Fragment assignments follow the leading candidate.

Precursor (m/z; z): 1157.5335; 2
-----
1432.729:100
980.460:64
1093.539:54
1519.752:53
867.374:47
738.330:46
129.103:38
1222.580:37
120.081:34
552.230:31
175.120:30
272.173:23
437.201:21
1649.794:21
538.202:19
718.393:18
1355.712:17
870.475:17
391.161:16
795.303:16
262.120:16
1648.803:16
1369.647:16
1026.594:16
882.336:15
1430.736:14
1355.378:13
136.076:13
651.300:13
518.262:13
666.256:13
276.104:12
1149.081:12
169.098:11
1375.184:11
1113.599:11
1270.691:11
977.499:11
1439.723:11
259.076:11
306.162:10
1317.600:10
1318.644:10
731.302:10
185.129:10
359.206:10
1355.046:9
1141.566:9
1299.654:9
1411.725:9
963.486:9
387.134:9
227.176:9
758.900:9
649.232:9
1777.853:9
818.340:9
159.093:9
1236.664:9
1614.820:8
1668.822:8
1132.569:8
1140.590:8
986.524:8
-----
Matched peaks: y1 +R = 175.120, y2 +M = 306.162, y3 +M = 437.201, y4 +D = 552.230, y5 +V = 651.300, y6 +S = 738.330, y7 +E = 867.374, y8 +I = 980.460, y9 +I = 1093.539, y10 +E = 1222.580, y12 +PL = 1432.729, y13 +S = 1519.752, y14 +E = 1648.803, b2 +FN = 262.120, b3 +E = 391.161, b4 +M(ox) = 538.202, b5 +Q = 666.256, b6 +E = 795.303, b7 +S = 882.336, y11-NH3 = 1318.644, b5-NH3 = 649.232, b6-CH4SO = 731.302, b7-CH4SO = 818.340, internal II = 227.176, internal M(ox)Q = 276.104, F immonium = 120.081, y14+i = 1649.794
Top hit: FNEM(ox)QESPLEIIESVDMMR (99%)
Theoretical neutral mass: 2313.0327 Da
Mass error: +8.5 ppm
Intensity explained: 62%
Bond coverage: 16 of 18
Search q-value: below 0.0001
Protein: 3-deoxy-D-manno-octulosonate cytidylyltransferase (DVU_0341, Q72F73)
Position in protein: 194-212
Precursor neutral mass: 2313.052 Da
Order taken from the database: F1-N2, P8-L9

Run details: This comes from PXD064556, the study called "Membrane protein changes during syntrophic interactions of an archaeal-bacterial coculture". Organisms in this study: Nitratidesulfovibrio vulgaris str. Hildenborough and Methanococcus maripaludis S2. Conditions of this sample: material: whole cells; medium: CCMA medium, anaerobic, 37 °C; time: stationary phase. The protein sample was treated with trypsin for digestion. Spectra were recorded on Orbitrap Exploris 480 using HCD fragmentation.